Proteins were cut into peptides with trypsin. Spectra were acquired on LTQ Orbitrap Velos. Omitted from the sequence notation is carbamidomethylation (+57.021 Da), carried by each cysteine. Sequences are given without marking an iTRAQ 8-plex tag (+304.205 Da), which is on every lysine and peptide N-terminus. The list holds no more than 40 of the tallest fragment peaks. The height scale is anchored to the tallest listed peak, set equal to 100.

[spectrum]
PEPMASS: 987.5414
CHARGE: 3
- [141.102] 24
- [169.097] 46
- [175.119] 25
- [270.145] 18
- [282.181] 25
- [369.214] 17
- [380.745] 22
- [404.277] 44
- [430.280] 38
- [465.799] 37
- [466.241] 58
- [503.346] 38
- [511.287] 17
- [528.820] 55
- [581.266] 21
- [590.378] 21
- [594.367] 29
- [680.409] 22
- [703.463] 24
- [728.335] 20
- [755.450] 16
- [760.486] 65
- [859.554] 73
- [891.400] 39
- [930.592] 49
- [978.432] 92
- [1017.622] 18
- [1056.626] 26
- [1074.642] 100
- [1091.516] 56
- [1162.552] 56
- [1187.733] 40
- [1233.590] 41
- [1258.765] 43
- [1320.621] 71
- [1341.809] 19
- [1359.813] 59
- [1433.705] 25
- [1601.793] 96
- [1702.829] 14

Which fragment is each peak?
141.102 → int. PA-CO
169.097 → int. PA
175.119 → y1
270.145 → int. ATP
282.181 → int. PAL
369.214 → int. PALS
404.277 → b1
466.241 → y3
503.346 → b2
511.287 → int. PALSAA
581.266 → y4
590.378 → b3
703.463 → b4
728.335 → y5
760.486 → b5
859.554 → b6
891.400 → y6
930.592 → b7
978.432 → y7
1017.622 → b8
1056.626 → b9-H2O
1074.642 → b9
1091.516 → y8
1162.552 → y9
1187.733 → b10
1233.590 → y10
1258.765 → b11
1320.621 → y11
1341.809 → b12-H2O
1359.813 → b12
1433.705 → y12
1601.793 → y14
1702.829 → y15

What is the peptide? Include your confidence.
VVSLGVASGIATPALSAALSYFDQYR (99%)

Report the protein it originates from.
6-phosphogluconate dehydrogenase, decarboxylating (PTTT1_LOCUS53781, A0A8J9TGI3), residues 205 to 230.

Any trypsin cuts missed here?
None were missed.

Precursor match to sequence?
The expected m/z is 987.5393, making the error +2.1 ppm.

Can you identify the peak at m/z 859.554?
The ion at m/z 859.554 is b6, corresponding to the first 6 residues (VVSLGV), charge 1+.